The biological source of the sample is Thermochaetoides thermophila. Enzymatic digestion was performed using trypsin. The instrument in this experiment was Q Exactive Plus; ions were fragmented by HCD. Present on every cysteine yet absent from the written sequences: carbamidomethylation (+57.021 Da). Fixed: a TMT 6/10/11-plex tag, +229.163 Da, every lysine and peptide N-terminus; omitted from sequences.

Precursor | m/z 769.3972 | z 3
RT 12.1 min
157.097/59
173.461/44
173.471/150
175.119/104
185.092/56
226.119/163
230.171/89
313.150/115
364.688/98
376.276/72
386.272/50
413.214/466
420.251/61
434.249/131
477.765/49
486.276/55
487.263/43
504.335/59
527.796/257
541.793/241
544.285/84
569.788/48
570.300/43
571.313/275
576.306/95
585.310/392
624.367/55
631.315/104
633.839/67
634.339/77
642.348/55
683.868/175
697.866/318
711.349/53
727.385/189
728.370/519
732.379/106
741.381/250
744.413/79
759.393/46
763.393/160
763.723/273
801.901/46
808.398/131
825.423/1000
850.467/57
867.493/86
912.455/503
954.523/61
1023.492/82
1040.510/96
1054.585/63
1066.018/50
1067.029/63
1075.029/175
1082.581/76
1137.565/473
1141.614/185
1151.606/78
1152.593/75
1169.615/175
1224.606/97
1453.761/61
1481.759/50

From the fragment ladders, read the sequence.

Precursor m/z 769.3972, charge 3+, neutral mass 2305.170 Da.

y ions: C-terminus first, starting mass water plus a proton (19.018):
y1 175.119: +156.101 = R
y? 487.263: +312.144 = residues left unassigned
y? 544.285: +57.022 = G
y? 631.315: +87.030 = S
y? 728.370: +97.055 = P
y? 825.423: +97.053 = P
y? 912.455: +87.032 = S
y? 1040.510: +128.055 = Q
y? 1137.565: +97.055 = P
y? 1224.606: +87.041 = S
From: last y ion; to: whole peptide (MH+); difference: 1081.57 = residues left unassigned

b series, N-terminal end first, starting from the mass of a proton (1.007):
b1 386.272: +385.265 = R with the terminal +229.16
b? 867.493: +481.221 = residues left unassigned
b? 954.523: +87.030 = S
b? 1082.581: +128.058 = Q
b? 1169.615: +87.034 = S
b? 1481.759: +312.144 = residues left unassigned

Combined: R<481.221>SQSPQSPPSG<312.144>R. These steps give only the mass of each gap.

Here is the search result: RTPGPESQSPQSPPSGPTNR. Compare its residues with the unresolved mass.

TPGPE weighs 481.217, for the gap of 481.221.
PTN weighs 312.143, for the gap of 312.144.
Calculated mass 2305.161 Da; observed 2305.170 Da.

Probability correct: 99%
Ion assignments:
y1	175.119
y4	487.263
y5	544.285
y6	631.315
y7	728.370
y7²⁺	364.688
y8	825.423
y8²⁺	413.214
y9	912.455
y10	1040.510
y11	1137.565
y12	1224.606
b1	386.272
b6	867.493
b6²⁺	434.249
b7	954.523
b7²⁺	477.765
b8	1082.581
b8²⁺	541.793
b9	1169.615
b9²⁺	585.310
b10²⁺	633.839
b11²⁺	697.866
b12	1481.759
b12²⁺	741.381
y7-NH3	711.349
y8-NH3	808.398
y10-NH3	1023.492
b4-NH3	624.367
b6-NH3	850.467
b9-H2O	1151.606
b9-NH3	1152.593
b9-H2O²⁺	576.306
b12-H2O²⁺	732.379
a8	1054.585
a9	1141.614
a12	1453.761
precursor-H2O³⁺	763.393
precursor-NH3³⁺	763.723
int. SP-CO	157.097
int. SP	185.092
int. PQ	226.119
int. QSP	313.150
cleaved tag	230.171
b10²⁺ isotope	634.339